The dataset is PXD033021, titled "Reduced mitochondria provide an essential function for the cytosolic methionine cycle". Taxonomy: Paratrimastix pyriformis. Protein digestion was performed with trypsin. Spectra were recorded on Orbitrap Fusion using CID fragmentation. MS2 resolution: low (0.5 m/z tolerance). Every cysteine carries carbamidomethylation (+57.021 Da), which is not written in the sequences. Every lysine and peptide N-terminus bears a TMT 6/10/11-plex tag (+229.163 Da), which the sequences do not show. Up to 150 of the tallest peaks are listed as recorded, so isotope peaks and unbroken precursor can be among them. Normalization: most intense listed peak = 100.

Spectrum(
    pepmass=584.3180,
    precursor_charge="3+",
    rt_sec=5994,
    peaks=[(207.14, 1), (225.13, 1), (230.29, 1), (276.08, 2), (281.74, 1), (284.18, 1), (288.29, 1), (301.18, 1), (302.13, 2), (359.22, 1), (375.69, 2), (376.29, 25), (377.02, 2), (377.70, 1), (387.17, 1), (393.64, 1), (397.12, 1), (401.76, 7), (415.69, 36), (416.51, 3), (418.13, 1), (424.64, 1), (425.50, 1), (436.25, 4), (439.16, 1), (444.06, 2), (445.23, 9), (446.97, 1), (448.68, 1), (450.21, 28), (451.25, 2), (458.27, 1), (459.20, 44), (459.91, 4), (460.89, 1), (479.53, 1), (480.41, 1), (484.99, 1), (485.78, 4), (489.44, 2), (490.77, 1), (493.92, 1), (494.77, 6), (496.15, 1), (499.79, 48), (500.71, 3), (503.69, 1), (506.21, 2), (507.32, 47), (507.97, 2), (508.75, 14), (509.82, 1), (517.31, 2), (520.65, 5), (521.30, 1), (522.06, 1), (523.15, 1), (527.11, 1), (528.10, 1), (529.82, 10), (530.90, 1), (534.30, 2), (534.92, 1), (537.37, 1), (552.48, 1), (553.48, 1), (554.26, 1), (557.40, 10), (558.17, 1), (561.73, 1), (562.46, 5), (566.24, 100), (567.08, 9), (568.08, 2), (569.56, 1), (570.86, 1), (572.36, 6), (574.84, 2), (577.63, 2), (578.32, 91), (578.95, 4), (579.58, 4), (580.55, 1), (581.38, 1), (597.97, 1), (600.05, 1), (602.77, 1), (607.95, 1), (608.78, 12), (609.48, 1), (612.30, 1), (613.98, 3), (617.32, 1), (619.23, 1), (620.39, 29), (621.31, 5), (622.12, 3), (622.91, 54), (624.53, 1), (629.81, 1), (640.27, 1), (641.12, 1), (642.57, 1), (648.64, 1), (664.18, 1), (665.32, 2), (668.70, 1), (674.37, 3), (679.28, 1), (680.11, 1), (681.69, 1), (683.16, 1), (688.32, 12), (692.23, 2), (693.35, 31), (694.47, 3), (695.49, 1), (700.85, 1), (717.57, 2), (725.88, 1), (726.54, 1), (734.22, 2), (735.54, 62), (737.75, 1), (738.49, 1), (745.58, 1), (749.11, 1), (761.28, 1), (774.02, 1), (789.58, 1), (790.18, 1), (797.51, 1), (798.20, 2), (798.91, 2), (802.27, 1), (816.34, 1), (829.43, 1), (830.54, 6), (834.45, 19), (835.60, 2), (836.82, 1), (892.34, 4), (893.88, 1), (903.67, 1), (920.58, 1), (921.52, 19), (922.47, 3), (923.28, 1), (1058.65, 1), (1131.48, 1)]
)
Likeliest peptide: ANFMHSVDLMK (99%)
Chemical formula: C72[13C]8H129N17[15N]2O20S2
Calculated mass: 1749.9312 Da
Precursor error: +0.6 ppm
Share of listed intensity explained: 79%
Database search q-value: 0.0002
Species: Paratrimastix pyriformis
Residues the ladder does not order: A1-F3
Fragment annotation:
| m/z | ion |
|---|---|
| 376.29 | y1 |
| 415.69 | b5++ |
| 450.21 | b6-H2O++ |
| 459.20 | b6++ |
| 499.79 | b7-H2O++ |
| 507.32 | y2 |
| 508.75 | b7++ |
| 529.82 | y7++ |
| 557.40 | b8-H2O++ |
| 562.46 | b3 |
| 566.24 | b8++ |
| 578.32 | parent-H2O+++ |
| 620.39 | y3 |
| 621.31 | y3 isotope |
| 622.91 | b9++ |
| 665.32 | a4 |
| 688.32 | b10++ |
| 693.35 | b4 |
| 694.47 | b4 isotope |
| 735.54 | y4 |
| 830.54 | b5 |
| 834.45 | y5 |
| 835.60 | y5 isotope |
| 921.52 | y6 |
| 922.47 | y6 isotope |